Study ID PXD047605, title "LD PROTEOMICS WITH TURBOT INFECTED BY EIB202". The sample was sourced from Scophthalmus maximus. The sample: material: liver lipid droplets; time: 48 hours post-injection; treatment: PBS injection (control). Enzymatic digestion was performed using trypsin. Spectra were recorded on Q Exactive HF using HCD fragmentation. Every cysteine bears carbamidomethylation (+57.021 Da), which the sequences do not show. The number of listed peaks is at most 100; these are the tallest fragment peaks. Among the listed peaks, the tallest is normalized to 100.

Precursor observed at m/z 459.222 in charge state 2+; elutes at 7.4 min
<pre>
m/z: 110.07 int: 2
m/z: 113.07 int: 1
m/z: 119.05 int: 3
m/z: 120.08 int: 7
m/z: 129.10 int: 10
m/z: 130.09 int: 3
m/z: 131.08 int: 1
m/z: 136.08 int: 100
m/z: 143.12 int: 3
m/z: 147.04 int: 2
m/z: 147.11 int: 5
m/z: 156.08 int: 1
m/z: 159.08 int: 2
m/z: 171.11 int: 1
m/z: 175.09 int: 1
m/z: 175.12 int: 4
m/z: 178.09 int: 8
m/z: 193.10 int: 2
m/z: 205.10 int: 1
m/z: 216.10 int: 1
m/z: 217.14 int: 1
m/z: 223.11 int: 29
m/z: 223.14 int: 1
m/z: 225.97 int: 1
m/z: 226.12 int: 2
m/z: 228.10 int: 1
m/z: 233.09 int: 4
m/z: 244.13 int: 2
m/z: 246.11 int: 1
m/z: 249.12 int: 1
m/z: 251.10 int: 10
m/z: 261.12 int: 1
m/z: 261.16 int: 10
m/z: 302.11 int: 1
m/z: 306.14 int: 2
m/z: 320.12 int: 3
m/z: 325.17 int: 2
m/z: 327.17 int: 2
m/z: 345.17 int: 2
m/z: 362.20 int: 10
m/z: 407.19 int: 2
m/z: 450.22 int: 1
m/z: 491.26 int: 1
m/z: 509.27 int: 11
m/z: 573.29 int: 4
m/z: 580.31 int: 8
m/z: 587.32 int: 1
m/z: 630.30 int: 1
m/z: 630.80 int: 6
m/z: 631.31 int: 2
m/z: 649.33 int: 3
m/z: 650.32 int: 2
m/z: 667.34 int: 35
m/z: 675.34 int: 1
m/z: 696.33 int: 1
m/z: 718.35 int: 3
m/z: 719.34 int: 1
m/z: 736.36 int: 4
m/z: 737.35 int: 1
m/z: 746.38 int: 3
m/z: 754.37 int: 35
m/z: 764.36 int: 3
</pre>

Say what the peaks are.
147.11	y1 +K
261.16	y2 +N
362.20	y3 +T
509.27	y4 +F
580.31	y5 +A
667.34	y6 +S
754.37	y7 +S
251.10	b2 +YS
129.10	y1-H2O
130.09	y1-NH3
244.13	y2-NH3
345.17	y3-NH3
491.26	y4-H2O
649.33	y6-H2O
325.17	y6-H2O++
736.36	y7-H2O
233.09	b2-H2O
320.12	b3-H2O
223.11	a2
450.22	prec-H2O++
131.08	internal SA-CO
159.08	internal SA
216.10	internal TN
228.10	internal SSA-H2O
246.11	internal SSA
249.12	internal FT
306.14	internal SAF
407.19	internal SAFT
120.08	immonium F
136.08	immonium Y

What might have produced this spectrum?
YSSAFTNK (confidence 99%)

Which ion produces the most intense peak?
The m/z 136.08 peak is immonium Y, meaning the immonium ion of tyrosine.

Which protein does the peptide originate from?
Dolichyl-diphosphooligosaccharide--protein glycosyltransferase subunit MAGT1 (LOC118319002, A0A8D2ZX46), residues 112 to 119 (other genes whose proteins hold it: 1).

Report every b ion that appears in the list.
b2.

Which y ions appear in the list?
y1, y2, y3, y4, y5, y6 and y7.